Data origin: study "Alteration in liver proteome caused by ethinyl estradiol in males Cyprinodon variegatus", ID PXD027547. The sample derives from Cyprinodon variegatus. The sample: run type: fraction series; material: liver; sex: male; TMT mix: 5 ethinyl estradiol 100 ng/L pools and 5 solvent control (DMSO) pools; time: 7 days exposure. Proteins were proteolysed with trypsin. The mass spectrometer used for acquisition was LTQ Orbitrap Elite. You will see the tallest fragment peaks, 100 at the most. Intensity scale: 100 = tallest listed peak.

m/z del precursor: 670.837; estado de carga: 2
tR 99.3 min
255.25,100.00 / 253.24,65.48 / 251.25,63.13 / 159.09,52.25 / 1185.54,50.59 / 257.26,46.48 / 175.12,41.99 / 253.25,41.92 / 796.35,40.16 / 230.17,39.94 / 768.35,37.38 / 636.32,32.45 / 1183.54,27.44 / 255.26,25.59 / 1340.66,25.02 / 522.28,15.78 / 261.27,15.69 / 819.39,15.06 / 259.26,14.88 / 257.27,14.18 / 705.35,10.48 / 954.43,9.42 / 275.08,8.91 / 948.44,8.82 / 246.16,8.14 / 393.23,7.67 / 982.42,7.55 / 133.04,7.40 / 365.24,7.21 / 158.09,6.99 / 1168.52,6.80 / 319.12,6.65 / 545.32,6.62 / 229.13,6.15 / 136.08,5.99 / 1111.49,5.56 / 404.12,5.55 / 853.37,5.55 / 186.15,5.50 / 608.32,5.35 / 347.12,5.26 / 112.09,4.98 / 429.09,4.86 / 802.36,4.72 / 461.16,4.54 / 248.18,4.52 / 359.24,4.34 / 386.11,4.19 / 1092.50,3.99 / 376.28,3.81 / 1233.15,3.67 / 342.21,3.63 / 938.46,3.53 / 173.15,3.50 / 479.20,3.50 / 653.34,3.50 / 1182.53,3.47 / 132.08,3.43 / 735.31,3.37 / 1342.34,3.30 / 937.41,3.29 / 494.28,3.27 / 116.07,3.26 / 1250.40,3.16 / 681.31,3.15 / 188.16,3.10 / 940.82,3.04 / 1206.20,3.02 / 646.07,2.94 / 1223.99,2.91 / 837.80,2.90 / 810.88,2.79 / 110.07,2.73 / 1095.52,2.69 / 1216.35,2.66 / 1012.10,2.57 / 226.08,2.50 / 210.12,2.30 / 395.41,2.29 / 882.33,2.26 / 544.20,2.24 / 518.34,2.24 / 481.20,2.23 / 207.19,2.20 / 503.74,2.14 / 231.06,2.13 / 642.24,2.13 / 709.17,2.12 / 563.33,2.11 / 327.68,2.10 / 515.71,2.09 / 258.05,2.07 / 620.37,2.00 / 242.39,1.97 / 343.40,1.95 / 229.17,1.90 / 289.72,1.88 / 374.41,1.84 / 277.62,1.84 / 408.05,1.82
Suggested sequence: [TMT6plex]-YENC[Carbamidomethyl]WLAR
Certainty: confident
Elemental formula: C57[13C]4H90N15[15N]O16S | Bond coverage: 7 of 7 | Order not shown by the fragments: none
Identified fragments: immonium R-17 at 112.09 | immonium C(cam) at 133.04 | immonium Y at 136.08 | y1-17 at 158.09 | immonium W at 159.09 | y1 at 175.12 | y2-17 at 229.13 | whole tag at 230.17 | y2 at 246.16 | y3-17 at 342.21 | y3 at 359.24 | a1 at 365.24 | internal ENC[Carbamidomethyl]-18 at 386.11 | b1 at 393.23 | internal ENC[Carbamidomethyl] at 404.12 | internal NC[Carbamidomethyl]W at 461.16 | a2 at 494.28 | b2 at 522.28 | y4 at 545.32 | a3 at 608.32 | b3 at 636.32 | y5 at 705.35 | a4 at 768.35 | b4 at 796.35 | y6-17 at 802.36 | y6 at 819.39 | y7 at 948.44 | precursor at 1340.66